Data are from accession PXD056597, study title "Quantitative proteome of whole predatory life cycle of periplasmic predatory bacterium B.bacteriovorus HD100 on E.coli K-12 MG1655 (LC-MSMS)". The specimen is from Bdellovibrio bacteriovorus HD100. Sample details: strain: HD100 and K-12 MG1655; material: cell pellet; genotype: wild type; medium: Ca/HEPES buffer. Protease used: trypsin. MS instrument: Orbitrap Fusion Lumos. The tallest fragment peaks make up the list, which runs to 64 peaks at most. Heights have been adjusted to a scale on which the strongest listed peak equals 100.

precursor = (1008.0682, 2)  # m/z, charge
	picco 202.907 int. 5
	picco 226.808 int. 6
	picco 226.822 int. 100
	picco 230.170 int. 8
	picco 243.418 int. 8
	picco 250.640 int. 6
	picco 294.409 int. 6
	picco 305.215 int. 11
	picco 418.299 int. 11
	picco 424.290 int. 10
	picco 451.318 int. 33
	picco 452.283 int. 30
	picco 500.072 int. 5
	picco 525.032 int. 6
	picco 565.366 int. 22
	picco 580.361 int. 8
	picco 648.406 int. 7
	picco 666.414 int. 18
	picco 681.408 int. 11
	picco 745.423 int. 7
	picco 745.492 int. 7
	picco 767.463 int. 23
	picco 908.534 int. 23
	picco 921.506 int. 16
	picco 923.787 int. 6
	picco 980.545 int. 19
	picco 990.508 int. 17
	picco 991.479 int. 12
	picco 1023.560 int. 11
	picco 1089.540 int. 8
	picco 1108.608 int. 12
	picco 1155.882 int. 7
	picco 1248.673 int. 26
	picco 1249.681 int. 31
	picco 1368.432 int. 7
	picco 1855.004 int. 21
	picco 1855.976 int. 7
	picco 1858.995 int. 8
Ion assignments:
- 451.318: y1
- 580.361: y2
- 681.408: y3
- 908.534: y6
- 1023.560: y7
- 1248.673: y9
- 452.283: b1
- 565.366: b2
- 666.414: b3
- 767.463: b4
- 648.406: b3-18
- 424.290: a1
- 305.215: intact tag
- 1249.681: y9 13C
Call: (tmtpro)-FLTTPQDGGLTEK(tmtpro)
ID confidence: 0.99
Error: -0.7 ppm
Backbone bonds with an ion: 9 of 12
Organism: Bdellovibrio bacteriovorus
Neutral mass: 2014.122 Da
Order not fixed by the main ion series: P5-Q6, G8-L10